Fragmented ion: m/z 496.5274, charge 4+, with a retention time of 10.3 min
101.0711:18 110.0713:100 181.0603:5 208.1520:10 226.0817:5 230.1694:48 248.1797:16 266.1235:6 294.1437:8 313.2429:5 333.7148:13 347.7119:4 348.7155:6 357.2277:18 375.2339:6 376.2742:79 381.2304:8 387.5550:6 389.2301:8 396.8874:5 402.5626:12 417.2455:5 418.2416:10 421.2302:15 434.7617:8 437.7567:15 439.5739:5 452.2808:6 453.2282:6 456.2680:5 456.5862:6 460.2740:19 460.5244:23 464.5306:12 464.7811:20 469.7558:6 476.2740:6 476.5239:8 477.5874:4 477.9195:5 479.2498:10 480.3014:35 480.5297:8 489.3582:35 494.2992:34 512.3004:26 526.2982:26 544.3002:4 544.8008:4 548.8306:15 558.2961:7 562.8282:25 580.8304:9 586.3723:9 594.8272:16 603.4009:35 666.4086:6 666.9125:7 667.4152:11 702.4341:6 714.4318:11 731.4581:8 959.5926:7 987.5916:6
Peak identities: 101.0711 is Q immonium; 110.0713 is H immonium; 230.1694 is intact tag; 376.2742 is y_1; 434.7617 is y_5++; 453.2282 is b_5++; 480.5297 is precursor-CH4SO++++; 489.3582 is y_2; 558.2961 is b_7++; 586.3723 is y_3-NH3; 603.4009 is y_3; 714.4318 is y_4-NH3; 731.4581 is y_4
Ranking: {"(+229.16)-M(+15.99)RPQM(+15.99)PIHQNLK(+229.16)": "99%"}
Modifications: a TMT 6/10/11-plex tag on the N-terminus, oxidation on M1, oxidation on M5 and a TMT 6/10/11-plex tag on K12 | Elemental formula: C80[13C]8H149N23[15N]2O22S2 | Mass error: -7.8 ppm | Share of listed intensity explained: 40% | Backbone bonds with an ion: 6 of 11 | Protein: Phosphatidylinositol-3-phosphate phosphatase MTMR1 (Mtmr1, Q9Z2C4) | Position in protein: 612-623 | Species: Mus musculus | Order not fixed by the main ion series: M1-M5, P6-I7

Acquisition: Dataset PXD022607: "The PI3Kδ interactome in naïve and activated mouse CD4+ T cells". The analysed material came from Mus musculus. Digested with trypsin. Peptides were fragmented with HCD and the spectra were recorded on Q Exactive Plus.